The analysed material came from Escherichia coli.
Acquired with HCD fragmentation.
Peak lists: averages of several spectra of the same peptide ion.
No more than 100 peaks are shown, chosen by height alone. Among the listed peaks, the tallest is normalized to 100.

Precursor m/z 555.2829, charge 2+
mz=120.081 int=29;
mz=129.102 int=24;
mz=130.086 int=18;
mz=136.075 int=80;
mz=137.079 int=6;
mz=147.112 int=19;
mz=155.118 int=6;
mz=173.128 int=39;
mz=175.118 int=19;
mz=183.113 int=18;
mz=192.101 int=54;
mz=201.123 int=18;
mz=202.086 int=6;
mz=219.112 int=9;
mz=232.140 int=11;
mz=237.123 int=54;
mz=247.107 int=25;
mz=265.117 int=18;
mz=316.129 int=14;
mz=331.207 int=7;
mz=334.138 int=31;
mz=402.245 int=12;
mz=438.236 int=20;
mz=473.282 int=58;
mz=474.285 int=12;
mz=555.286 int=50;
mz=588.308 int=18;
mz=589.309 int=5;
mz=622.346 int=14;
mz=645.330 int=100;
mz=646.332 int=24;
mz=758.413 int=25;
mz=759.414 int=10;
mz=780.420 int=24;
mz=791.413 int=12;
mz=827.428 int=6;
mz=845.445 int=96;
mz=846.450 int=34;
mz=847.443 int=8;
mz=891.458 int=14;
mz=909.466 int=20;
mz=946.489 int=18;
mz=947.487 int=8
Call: YTSLGDAAVGR, 99%
Modified residues: none
Chemical formula: C47H76N14O17
Calculated mass: 1108.5513 Da
Intensity explained: 74%
Backbone bonds with an ion: 10 of 10
From protein: Ribose-phosphate pyrophosphokinase (prs, P0A717)
Position in protein: 24-34
Taxon: Escherichia coli
Residues whose order the peaks leave open: none
Assigned peaks: y1 at 175.118, y2 at 232.140, y3 at 331.207, y4 at 402.245, y5 at 473.282, y6 at 588.308, y7 at 645.330, y8 at 758.413, y9 at 845.445, y10 at 946.489, b2 at 265.117, y9-H2O at 827.428, b2-H2O at 247.107, b3-H2O at 334.138, a2 at 237.123, precursor++ at 555.286, int. SL-CO at 173.128, int. SL-H2O at 183.113, int. SL at 201.123, imm. Y at 136.075, imm. Y isotope at 137.079, y5 isotope at 474.285, y6 isotope at 589.309, y7 isotope at 646.332, y8 isotope at 759.414, y9 isotope at 846.450, y9 2nd isotope at 847.443, y10 isotope at 947.487